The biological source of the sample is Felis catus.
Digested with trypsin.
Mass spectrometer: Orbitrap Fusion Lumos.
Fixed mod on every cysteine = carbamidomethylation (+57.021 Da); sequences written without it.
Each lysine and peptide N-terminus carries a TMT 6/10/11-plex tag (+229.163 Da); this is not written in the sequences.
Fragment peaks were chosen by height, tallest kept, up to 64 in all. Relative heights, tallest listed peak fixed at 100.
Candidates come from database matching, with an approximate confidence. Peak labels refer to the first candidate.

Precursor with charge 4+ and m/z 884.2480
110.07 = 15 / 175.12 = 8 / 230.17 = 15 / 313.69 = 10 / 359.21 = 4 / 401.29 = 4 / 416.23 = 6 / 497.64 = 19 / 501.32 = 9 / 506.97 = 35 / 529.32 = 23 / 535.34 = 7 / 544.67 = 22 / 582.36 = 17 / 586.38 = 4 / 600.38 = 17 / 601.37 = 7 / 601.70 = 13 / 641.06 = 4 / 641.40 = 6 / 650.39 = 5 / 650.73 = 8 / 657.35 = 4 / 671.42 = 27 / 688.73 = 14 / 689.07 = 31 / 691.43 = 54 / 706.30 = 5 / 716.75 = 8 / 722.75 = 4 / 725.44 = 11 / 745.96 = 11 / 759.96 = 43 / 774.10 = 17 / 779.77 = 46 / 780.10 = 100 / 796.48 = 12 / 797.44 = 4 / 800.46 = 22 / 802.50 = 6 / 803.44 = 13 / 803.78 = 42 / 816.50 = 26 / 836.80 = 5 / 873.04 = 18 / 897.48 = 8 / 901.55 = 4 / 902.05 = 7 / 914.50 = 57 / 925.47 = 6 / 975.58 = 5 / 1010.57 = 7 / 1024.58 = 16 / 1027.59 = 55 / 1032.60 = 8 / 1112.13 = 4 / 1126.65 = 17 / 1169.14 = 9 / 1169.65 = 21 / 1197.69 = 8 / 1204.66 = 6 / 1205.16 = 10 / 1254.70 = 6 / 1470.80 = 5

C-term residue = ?
It is arginine (R).

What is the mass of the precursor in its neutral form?
Neutral mass = 4 × (m/z − 1.00728) = 3532.963 Da.

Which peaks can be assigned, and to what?
110.07 (Imm-H), 175.12 (y1), 230.17 (cleaved tag), 359.21 (b1), 401.29 (y3), 416.23 (b2), 501.32 (a3), 506.97 (b10 3+), 529.32 (b3), 544.67 (b11 3+), 582.36 (b12 3+), 586.38 (int. LDK), 600.38 (y5), 601.37 (b13 3+), 601.70 (b13 3+ isotope), 650.39 (b14 3+), 650.73 (b14 3+ isotope), 671.42 (y6), 688.73 (b15 3+), 689.07 (b15 3+ isotope), 691.43 (b9 2+), 725.44 (b5), 759.96 (b10 2+), 779.77 (b18 3+), 780.10 (b18 3+ isotope), 796.48 (b6), 800.46 (y7), 803.44 (b19 3+), 816.50 (b11 2+), 873.04 (b12 2+), 897.48 (y8-NH3), 901.55 (b13 2+), 902.05 (b13 2+ isotope), 914.50 (y8), 1010.57 (y9-NH3), 1024.58 (b8), 1027.59 (y9), 1032.60 (b15 2+), 1126.65 (y10), 1169.14 (b18 2+), 1169.65 (b18 2+ isotope), 1197.69 (y11), 1204.66 (b19 2+), 1205.16 (b19 2+ isotope), 1470.80 (y14)

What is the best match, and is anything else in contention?
EGLPVALDKHILGFDTGDAVLNEAAQILR
Assignment confidence: 99%